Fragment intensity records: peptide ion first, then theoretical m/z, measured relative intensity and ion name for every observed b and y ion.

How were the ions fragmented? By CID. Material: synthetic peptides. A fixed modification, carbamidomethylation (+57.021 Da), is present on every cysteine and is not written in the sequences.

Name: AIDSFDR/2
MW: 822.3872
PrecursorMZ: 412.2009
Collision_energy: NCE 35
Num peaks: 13
175.119 1 y1
185.128 26 b2
290.146 2 y2
300.155 8 b3
320.140 1 y5^2+
376.682 2 y6^2+
387.187 3 b4
437.214 5 y3
524.246 11 y4
534.256 1 b5
639.273 100 y5
649.283 1 b6
752.357 1 y6

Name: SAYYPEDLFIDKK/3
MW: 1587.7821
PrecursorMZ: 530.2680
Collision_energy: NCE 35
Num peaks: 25
159.076 2 b2
275.208 1 y2
322.140 2 b3
325.697 1 y5^2+
382.239 1 y6^2+
390.235 1 y3
439.753 1 y7^2+
485.203 1 b4
503.319 1 y4
504.274 1 y8^2+
552.800 7 y9^2+
582.256 1 b5
634.332 10 y10^2+
650.387 1 y5
711.298 1 b6
715.864 100 y11^2+
751.382 1 y12^2+
763.471 1 y6
826.325 1 b7
878.498 1 y7
939.409 1 b8
1007.541 1 y8
1086.478 1 b9
1104.594 1 y9
1314.589 1 b11

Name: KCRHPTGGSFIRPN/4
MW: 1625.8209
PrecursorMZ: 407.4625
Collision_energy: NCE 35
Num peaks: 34
133.061 1 y1
193.611 1 y3^2+
223.121 1 b3^2+
227.120 1 b5^3+
230.114 21 y2
250.153 17 y4^2+
260.803 1 b6^3+
289.133 1 b2
291.650 1 b4^2+
298.817 1 b8^3+
323.687 10 y5^2+
327.828 9 b9^3+
340.176 1 b5^2+
376.850 12 b10^3+
386.215 74 y3
395.714 24 y7^2+
414.545 16 b11^3+
419.211 1 b7^2+
424.225 1 y8^2+
445.234 1 b3
446.906 1 y12^3+
447.722 3 b8^2+
466.579 90 b12^3+
491.238 54 b9^2+
499.299 65 y4
500.249 18 y13^3+
523.275 1 y10^2+
564.772 100 b10^2+
582.293 1 b4
591.804 1 y11^2+
621.314 1 b11^2+
646.367 2 y5
699.365 1 b12^2+
780.393 1 b6

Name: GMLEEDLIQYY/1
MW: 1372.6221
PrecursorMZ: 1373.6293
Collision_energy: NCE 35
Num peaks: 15
431.196 1 b4
473.203 1 y3
560.238 3 b5
586.287 1 y4
675.265 4 b6
699.371 1 y5
788.349 21 b7
814.398 1 y6
901.434 55 b8
943.441 1 y7
1029.492 28 b9
1072.483 1 y8
1185.567 1 y9
1192.555 100 b10
1316.608 1 y10

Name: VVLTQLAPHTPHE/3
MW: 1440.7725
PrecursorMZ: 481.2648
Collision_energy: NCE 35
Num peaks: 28
143.063 1 y2^2+
148.060 1 y1
199.144 16 b2
242.114 1 y4^2+
285.119 1 y2
310.643 1 y5^2+
312.228 2 b3
359.169 3 y6^2+
382.172 1 y3
394.688 5 y7^2+
413.276 1 b4
451.230 3 y8^2+
515.259 3 y9^2+
530.811 1 b10^2+
541.334 1 b5
565.783 11 y10^2+
579.338 1 b11^2+
620.279 1 y5
622.325 100 y11^2+
647.867 1 b12^2+
654.419 3 b6
671.859 8 y12^2+
717.331 3 y6
725.456 1 b7
788.369 1 y7
901.453 1 y8
959.567 1 b9
1029.511 1 y9

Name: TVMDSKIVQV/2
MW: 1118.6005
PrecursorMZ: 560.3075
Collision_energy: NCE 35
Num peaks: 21
201.123 27 b2
246.145 15 y2
332.164 6 b3
345.213 7 y3
388.205 1 b7^2+
394.729 1 y7^2+
437.739 4 b8^2+
447.191 5 b4
458.297 4 y4
460.250 22 y8^2+
501.768 77 b9^2+
534.223 6 b5
586.392 3 y5
662.318 5 b6
673.424 9 y6
775.402 12 b7
788.451 18 y7
874.470 46 b8
919.492 100 y8
1002.529 7 b9
1018.560 1 y9

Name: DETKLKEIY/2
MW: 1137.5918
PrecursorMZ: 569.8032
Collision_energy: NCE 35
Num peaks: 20
182.081 19 y1
245.077 35 b2
295.165 21 y2
346.124 11 b3
358.203 5 b6^2+
397.245 1 y6^2+
422.724 11 b7^2+
424.208 3 y3
447.768 100 y7^2+
474.219 8 b4
479.266 71 b8^2+
512.290 26 y8^2+
552.303 33 y4
587.304 14 b5
665.387 37 y5
715.398 20 b6
793.482 22 y6
844.441 23 b7
894.529 33 y7
957.525 43 b8

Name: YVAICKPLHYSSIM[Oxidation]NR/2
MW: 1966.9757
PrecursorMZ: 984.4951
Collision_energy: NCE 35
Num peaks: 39
289.162 4 y2
334.176 10 b3
436.197 2 y3
447.260 5 b4
473.265 2 b8^2+
512.237 2 y8^2+
549.281 1 y4
568.779 1 y9^2+
607.291 8 b5
617.306 3 y10^2+
623.326 1 b10^2+
636.313 4 y5
681.353 7 y11^2+
710.358 1 b12^2+
723.345 14 y6
735.386 7 b6
761.369 12 y12^2+
817.911 20 y13^2+
832.439 1 b7
840.418 1 b14^2+
853.429 36 y14^2+
886.409 17 y7
897.439 1 b15^2+
902.964 4 y15^2+
945.523 8 b8
1023.468 16 y8
1082.582 16 b9
1136.552 3 y9
1233.604 100 y10
1245.645 11 b10
1332.677 3 b11
1361.699 14 y11
1419.709 2 b12
1521.730 14 y12
1532.793 6 b13
1634.814 2 y13
1679.828 1 b14
1705.851 2 y14
1793.871 1 b15

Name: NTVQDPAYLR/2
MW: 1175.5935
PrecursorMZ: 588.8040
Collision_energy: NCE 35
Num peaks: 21
175.119 1 y1
216.098 19 b2
288.203 6 y2
310.182 1 y5^2+
315.166 18 b3
431.725 2 y7^2+
443.225 7 b4
451.266 4 y3
481.259 16 y8^2+
522.303 2 y4
531.783 4 y9^2+
558.252 17 b5
619.356 30 y5
655.305 1 b6
726.342 2 b7
734.383 35 y6
862.442 100 y7
889.405 5 b8
961.510 37 y8
1002.489 4 b9
1062.558 1 y9

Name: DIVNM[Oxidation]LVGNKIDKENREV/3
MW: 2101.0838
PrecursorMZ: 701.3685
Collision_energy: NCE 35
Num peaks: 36
202.119 1 y3^2+
229.118 9 b2
247.129 1 y2
259.140 1 y4^2+
328.187 4 b3
387.709 9 y6^2+
403.230 1 y3
442.230 2 b4
445.222 2 y7^2+
501.764 4 y8^2+
517.273 8 y4
589.265 6 b5
607.334 8 b11^2+
622.833 18 y10^2+
646.315 10 y5
651.344 69 y11^2+
728.895 1 b13^2+
757.420 36 y13^2+
774.410 13 y6
801.417 4 b7
830.938 19 y14^2+
850.438 1 b15^2+
858.439 2 b8
887.959 100 y15^2+
889.437 30 y7
928.488 12 b16^2+
937.494 86 y16^2+
972.482 1 b9
1002.521 7 y8
1100.577 3 b10
1130.616 2 y9
1213.661 1 b11
1301.681 1 y11
1328.688 4 b12
1400.749 1 y12
1513.833 1 y13

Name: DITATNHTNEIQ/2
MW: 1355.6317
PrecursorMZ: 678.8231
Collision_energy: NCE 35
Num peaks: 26
229.118 2 b2
260.160 10 y2
330.166 7 b3
371.180 2 y6^2+
377.180 1 b7^2+
389.203 4 y3
401.203 3 b4
502.251 2 b5
503.246 4 y4
514.244 2 y9^2+
549.247 19 b10^2+
564.768 21 y10^2+
604.294 10 y5
605.789 86 b11^2+
616.294 3 b6
621.310 31 y11^2+
741.353 1 y6
753.353 4 b7
854.400 6 b8
855.396 9 y7
956.443 8 y8
968.443 9 b9
1027.480 5 y9
1097.486 57 b10
1128.528 4 y10
1210.570 100 b11

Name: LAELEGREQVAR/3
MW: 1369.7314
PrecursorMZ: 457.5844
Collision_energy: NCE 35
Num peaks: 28
173.116 1 y3^2+
175.119 1 y1
185.128 42 b2
237.145 1 y4^2+
246.156 3 y2
301.666 1 y5^2+
314.171 18 b3
345.224 5 y3
379.717 3 y6^2+
385.214 4 b7^2+
408.228 69 y7^2+
427.255 11 b4
449.735 4 b8^2+
472.749 74 y8^2+
473.283 74 y4
513.764 6 b9^2+
529.291 61 y9^2+
556.298 9 b5
563.299 2 b10^2+
598.817 1 b11^2+
602.326 3 y5
613.319 1 b6
629.331 100 y11^2+
758.427 1 y6
769.420 1 b7
815.448 1 y7
898.463 1 b8
1026.521 1 b9

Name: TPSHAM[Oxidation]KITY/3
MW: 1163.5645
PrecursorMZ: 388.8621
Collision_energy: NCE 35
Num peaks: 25
182.081 44 y1
199.108 9 b2
212.103 2 b4^2+
247.622 2 b5^2+
283.129 12 y2
286.140 1 b3
321.139 2 b6^2+
336.175 2 y5^2+
371.694 30 y6^2+
385.187 1 b7^2+
396.213 2 y3
423.199 6 b4
440.223 10 y7^2+
441.729 26 b8^2+
483.739 94 y8^2+
492.253 100 b9^2+
494.236 2 b5
524.308 7 y4
641.271 1 b6
671.343 3 y5
742.380 5 y6
769.366 1 b7
879.439 1 y7
882.450 1 b8
966.471 1 y8